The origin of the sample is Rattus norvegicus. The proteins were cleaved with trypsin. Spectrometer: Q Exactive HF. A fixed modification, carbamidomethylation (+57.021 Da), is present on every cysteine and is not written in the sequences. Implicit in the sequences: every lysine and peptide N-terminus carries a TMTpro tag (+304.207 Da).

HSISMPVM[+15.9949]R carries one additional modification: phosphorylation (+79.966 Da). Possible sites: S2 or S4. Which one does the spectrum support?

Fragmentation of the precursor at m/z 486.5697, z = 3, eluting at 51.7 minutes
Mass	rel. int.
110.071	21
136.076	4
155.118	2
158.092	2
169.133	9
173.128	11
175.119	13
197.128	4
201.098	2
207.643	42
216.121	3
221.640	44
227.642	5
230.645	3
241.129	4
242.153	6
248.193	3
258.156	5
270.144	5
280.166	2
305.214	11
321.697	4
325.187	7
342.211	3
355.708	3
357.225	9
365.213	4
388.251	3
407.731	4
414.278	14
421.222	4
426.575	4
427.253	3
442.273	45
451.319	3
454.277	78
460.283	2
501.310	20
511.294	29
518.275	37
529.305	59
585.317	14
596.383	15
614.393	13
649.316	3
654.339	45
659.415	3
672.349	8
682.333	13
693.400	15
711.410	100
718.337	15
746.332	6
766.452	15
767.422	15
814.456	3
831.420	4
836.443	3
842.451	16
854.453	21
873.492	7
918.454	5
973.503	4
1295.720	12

Checked against b_3^2+ at 321.697 and b_2 at 529.305: S4 fits, no fit for S2. So it is S4: HSIS[+79.9663]MPVM[+15.9949]R.

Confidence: very strong
Matched peaks: imm. H = 110.071 | y_1-NH3 = 158.092 | internal-PV-CO = 169.133 | y_1 = 175.119 | internal-PV = 197.128 | b_1^2+ = 221.640 | y_2-CH4SO = 258.156 | whole tag = 305.214 | b_3^2+ = 321.697 | y_3-CH4SO = 357.225 | a_1 = 414.278 | y_3 = 421.222 | b_1 = 442.273 | y_4-CH4SO = 454.277 | a_2 = 501.310 | b_2-H2O = 511.294 | y_4 = 518.275 | b_2 = 529.305 | y_5-CH4SO = 585.317 | a_3 = 614.393 | y_5 = 649.316 | b_4-H3PO4 = 711.410 | y_6-H3PO4 = 718.337 | y_7-H3PO4 = 831.420 | b_5-H3PO4 = 842.451 | y_8-H3PO4 = 918.454